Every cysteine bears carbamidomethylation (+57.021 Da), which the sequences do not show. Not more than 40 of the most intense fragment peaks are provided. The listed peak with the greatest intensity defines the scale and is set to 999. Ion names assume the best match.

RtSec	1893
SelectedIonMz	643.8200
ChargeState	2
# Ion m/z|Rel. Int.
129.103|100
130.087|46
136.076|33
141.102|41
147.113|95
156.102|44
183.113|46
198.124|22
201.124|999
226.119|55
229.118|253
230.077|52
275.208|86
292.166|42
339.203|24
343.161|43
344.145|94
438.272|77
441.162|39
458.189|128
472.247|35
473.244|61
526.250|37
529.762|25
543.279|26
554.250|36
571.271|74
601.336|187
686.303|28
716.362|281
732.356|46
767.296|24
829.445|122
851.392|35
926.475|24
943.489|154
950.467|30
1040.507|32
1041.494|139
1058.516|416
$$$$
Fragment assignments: y1 +K = 147.11 | y2 +K = 275.21 | y3 +Y = 438.27 | y4 +Y = 601.34 | y5 +D = 716.36 | y6 +I = 829.45 | y7 +N = 943.49 | y7^2 = 472.25 | y8 +N[+0.9840] = 1058.52 | y8^2 = 529.76 | b2 +DI = 229.12 | b3 +N[+0.9840] = 344.15 | b4 +N = 458.19 | b5 +I = 571.27 | b6 +D = 686.30 | y1-H2O = 129.10 | y1-NH3 = 130.09 | y8-H2O = 1040.51 | y8-NH3 = 1041.49 | b4-NH3 = 441.16 | b5-NH3 = 554.25 | a2 = 201.12 | a5 = 543.28 | internal-N[+0.9840]N = 230.08 | internal-YK = 292.17 | internal-IN[+0.9840]N = 343.16 | immonium Y = 136.08
Proposed peptide: DIN[+0.9840]NIDYYKK
Confidence: 99%
PTMs: deamidation on N3; Calculated mass: 1285.6190 Da; Backbone bonds with an ion: 8 of 9; From protein: Fibroblast growth factor receptor 2 (FGFR2, P21802); Protein positions: 650-659; Species: Homo sapiens; Residues the ladder does not order: D1-I2

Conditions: Organism(s): Homo sapiens. Digestion protease: trypsin. Fragmented by HCD.